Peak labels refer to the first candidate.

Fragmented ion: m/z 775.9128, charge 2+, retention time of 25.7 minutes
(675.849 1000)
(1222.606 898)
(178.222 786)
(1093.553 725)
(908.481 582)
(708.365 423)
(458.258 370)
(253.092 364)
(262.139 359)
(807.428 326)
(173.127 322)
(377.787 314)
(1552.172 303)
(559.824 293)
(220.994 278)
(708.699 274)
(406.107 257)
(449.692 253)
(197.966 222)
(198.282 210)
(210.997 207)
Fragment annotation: a2 at 173.127 | b4 at 458.258 | y12(2+) at 675.849 | y6 at 708.365 | y7 at 807.428 | y8 at 908.481 | y10 at 1093.553 | y11 at 1222.606
Sequences that fit:
1. SLKEGQTVSFVAER | probable, 90%
Modified residues: none
Monoisotopic mass: 1549.8100 Da
Mass error: +0.7 ppm
Explained intensity: 53%
Precursor neutral mass: 1549.811 Da

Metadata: Digestion was done with trypsin. The spectra come from Orbitrap Fusion Lumos, and fragmentation was by HCD.